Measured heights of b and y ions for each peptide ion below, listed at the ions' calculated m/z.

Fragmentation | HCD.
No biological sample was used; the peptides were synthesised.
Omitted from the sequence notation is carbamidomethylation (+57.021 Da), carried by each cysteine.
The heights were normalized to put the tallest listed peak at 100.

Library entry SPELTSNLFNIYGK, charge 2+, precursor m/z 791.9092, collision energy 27
> 147.113, 5 <y1>
> 185.092, 32 <b2>
> 204.134, 33 <y2>
> 314.135, 88 <b3>
> 367.198, 53 <y3>
> 427.219, 32 <b4>
> 480.282, 14 <y4>
> 528.266, 19 <b5>
> 594.325, 21 <y5>
> 615.298, 3 <b6>
> 635.346, 1 <y11^2+>
> 699.867, 2 <y12^2+>
> 729.341, 4 <b7>
> 741.393, 33 <y6>
> 748.393, 25 <y13^2+>
> 842.425, 9 <b8>
> 854.477, 18 <y7>
> 968.520, 23 <y8>
> 989.494, 4 <b9>
> 1055.552, 63 <y9>
> 1103.537, 6 <b10>
> 1156.600, 100 <y10>
> 1216.621, 11 <b11>
> 1269.684, 36 <y11>
> 1379.684, 4 <b12>
> 1398.726, 20 <y12>
> 1436.706, 1 <b13>

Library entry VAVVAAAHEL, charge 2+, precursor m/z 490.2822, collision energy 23
> 132.102, 1 <y1>
> 171.113, 71 <b2>
> 261.145, 1 <y2>
> 270.181, 69 <b3>
> 306.161, 1 <y6^2+>
> 355.695, 4 <y7^2+>
> 360.214, 1 <b8^2+>
> 369.250, 16 <b4>
> 398.203, 11 <y3>
> 405.229, 23 <y8^2+>
> 424.735, 2 <b9^2+>
> 440.287, 8 <b5>
> 440.748, 2 <y9^2+>
> 469.241, 14 <y4>
> 511.324, 3 <b6>
> 540.278, 30 <y5>
> 582.361, 1 <b7>
> 611.315, 100 <y6>
> 710.383, 79 <y7>
> 719.420, 2 <b8>
> 809.452, 52 <y8>
> 848.462, 2 <b9>
> 880.489, 17 <y9>

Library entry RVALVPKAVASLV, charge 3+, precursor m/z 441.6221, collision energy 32
> 118.086, 49 <y1>
> 231.170, 7 <y2>
> 256.177, 1 <b2>
> 270.187, 1 <b5^2+>
> 318.713, 4 <b6^2+>
> 327.214, 3 <b3>
> 382.761, 1 <b7^2+>
> 418.279, 10 <b8^2+>
> 440.298, 23 <b4>
> 467.813, 3 <b9^2+>
> 488.308, 3 <y5>
> 503.332, 1 <b10^2+>
> 539.366, 100 <b5>
> 546.848, 3 <b11^2+>
> 603.390, 1 <b12^2+>
> 636.419, 2 <b6>
> 764.514, 6 <b7>
> 784.493, 1 <y8>
> 835.551, 3 <b8>
> 934.620, 1 <b9>
> 1005.657, 1 <b10>

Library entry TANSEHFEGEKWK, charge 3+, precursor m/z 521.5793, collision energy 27
> 147.113, 3 <y1>
> 173.092, 27 <b2>
> 287.135, 1 <b3>
> 324.179, 1 <y5^2+>
> 333.192, 4 <y2>
> 461.287, 1 <y3>
> 462.235, 1 <y7^2+>
> 530.764, 7 <y8^2+>
> 590.330, 1 <y4>
> 595.285, 3 <y9^2+>
> 638.801, 15 <y10^2+>
> 640.269, 1 <b6>
> 647.351, 4 <y5>
> 695.823, 100 <y11^2+>
> 708.813, 1 <b12^2+>
> 731.341, 24 <y12^2+>
> 776.394, 3 <y6>
> 923.462, 3 <y7>
> 1060.521, 2 <y8>
> 1189.564, 1 <y9>

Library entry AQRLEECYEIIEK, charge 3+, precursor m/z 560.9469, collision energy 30
> 147.113, 40 <y1>
> 178.606, 3 <b3^2+>
> 200.103, 14 <b2>
> 276.155, 43 <y2>
> 299.669, 7 <b5^2+>
> 356.204, 22 <b3>
> 364.190, 24 <b6^2+>
> 389.239, 48 <y3>
> 397.718, 13 <y6^2+>
> 444.206, 20 <b7^2+>
> 469.288, 16 <b4>
> 477.734, 8 <y7^2+>
> 502.324, 62 <y4>
> 525.737, 5 <b8^2+>
> 590.259, 15 <b9^2+>
> 598.331, 55 <b5>
> 631.366, 100 <y5>
> 727.373, 88 <b6>
> 741.369, 48 <y11^2+>
> 794.429, 90 <y6>
> 805.398, 18 <y12^2+>
> 887.404, 50 <b7>
> 954.460, 31 <y7>
> 1050.467, 4 <b8>
> 1083.503, 17 <y8>
> 1179.510, 15 <b9>

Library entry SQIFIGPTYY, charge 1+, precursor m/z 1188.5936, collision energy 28
> 182.081, 1 <y1>
> 216.098, 39 <b2>
> 329.182, 85 <b3>
> 345.145, 39 <y2>
> 446.192, 6 <y3>
> 476.250, 86 <b4>
> 543.245, 94 <y4>
> 589.334, 27 <b5>
> 600.266, 100 <y5>
> 646.356, 15 <b6>
> 713.350, 35 <y6>
> 743.409, 1 <b7>
> 844.456, 4 <b8>
> 860.419, 16 <y7>
> 973.503, 3 <y8>
> 1007.520, 5 <b9>

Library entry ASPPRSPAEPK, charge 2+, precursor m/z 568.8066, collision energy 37
> 147.113, 16 <y1>
> 159.076, 6 <b2>
> 244.166, 100 <y2>
> 256.129, 1 <b3>
> 353.182, 1 <b4>
> 373.208, 1 <y3>
> 441.246, 2 <y8^2+>
> 447.227, 1 <b9^2+>
> 489.772, 37 <y9^2+>
> 509.283, 4 <b5>
> 533.288, 7 <y10^2+>
> 541.298, 1 <y5>
> 596.315, 3 <b6>
> 628.330, 1 <y6>
> 693.368, 1 <b7>
> 764.405, 11 <b8>
> 784.431, 2 <y7>
> 881.484, 14 <y8>
> 893.448, 96 <b9>
> 978.537, 15 <y9>
> 990.500, 1 <b10>
> 1065.569, 1 <y10>

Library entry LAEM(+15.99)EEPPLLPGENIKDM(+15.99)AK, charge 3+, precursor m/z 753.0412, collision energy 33
> 147.113, 4 <y1>
> 185.128, 16 <b2>
> 218.150, 2 <y2>
> 314.171, 12 <b3>
> 365.185, 7 <y3>
> 418.221, 1 <y7^2+>
> 461.206, 7 <b4>
> 480.212, 8 <y4>
> 482.742, 1 <y8^2+>
> 511.253, 12 <y9^2+>
> 559.779, 67 <y10^2+>
> 590.249, 7 <b5>
> 608.307, 9 <y5>
> 616.321, 8 <y11^2+>
> 672.863, 1 <y12^2+>
> 719.292, 22 <b6>
> 721.390, 13 <y13^2+>
> 721.391, 13 <y6>
> 769.916, 100 <y14^2+>
> 816.344, 14 <b7>
> 834.437, 1 <y15^2+>
> 835.434, 7 <y7>
> 913.397, 3 <b8>
> 964.477, 3 <y8>
> 1021.498, 9 <y9>
> 1026.481, 16 <b9>
> 1118.551, 67 <y10>
> 1139.565, 5 <b10>
> 1231.635, 5 <y11>
> 1344.719, 1 <y12>
> 1441.772, 3 <y13>
> 1538.825, 1 <y14>